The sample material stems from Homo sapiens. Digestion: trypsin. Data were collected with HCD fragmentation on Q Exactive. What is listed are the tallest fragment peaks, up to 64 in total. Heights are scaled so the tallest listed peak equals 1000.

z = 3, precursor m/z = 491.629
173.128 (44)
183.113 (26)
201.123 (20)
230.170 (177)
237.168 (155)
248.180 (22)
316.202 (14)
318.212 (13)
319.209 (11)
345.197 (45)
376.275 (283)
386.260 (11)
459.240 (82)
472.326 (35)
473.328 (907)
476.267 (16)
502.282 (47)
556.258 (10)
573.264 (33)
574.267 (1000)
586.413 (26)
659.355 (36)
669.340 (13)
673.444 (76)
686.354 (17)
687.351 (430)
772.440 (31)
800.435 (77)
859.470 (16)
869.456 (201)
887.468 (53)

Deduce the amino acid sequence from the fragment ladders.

The neutral mass is 1471.865 Da for the 3+ precursor at m/z 491.629.

The y series is read from the C-terminus and starts from water plus a proton (19.018):
y1 376.275: +357.257 = K(+229.16)
y2 473.328: +97.053 = P
y3 586.413: +113.085 = L/I
y4 673.444: +87.031 = S
Step from the last y ion to MH+: 799.43 = residues not identified by this step

The b-ion series, read from the N-terminus, with a start of 1.007 (one proton):
b1 345.197: +344.190 = D with the terminal +229.16
b2 459.240: +114.043 = N
b3 574.267: +115.027 = D
b4 687.351: +113.084 = L/I
b5 800.435: +113.084 = L/I
b6 887.468: +87.033 = S
Going from the last b ion to the whole peptide (MH+ minus water): 567.39 = residues not identified by this step

Assigned peptide (tmt)-DNDLISLPK(tmt), theoretical mass 1471.865 Da. The mass differences alone cannot distinguish L from I.

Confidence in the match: very high, 99%
What each peak is: y1 = 376.275, y2 = 473.328, y2^2 = 237.168, y3 = 586.413, y4 = 673.444, b1 = 345.197, b2 = 459.240, b3 = 574.267, b4 = 687.351, b5 = 800.435, b6 = 887.468, b3-H2O = 556.258, b4-H2O = 669.340, b6-H2O = 869.456, a4 = 659.355, a5 = 772.440, a6 = 859.470, IS-CO internal = 173.128, IS-H2O internal = 183.113, IS internal = 201.123, whole tag = 230.170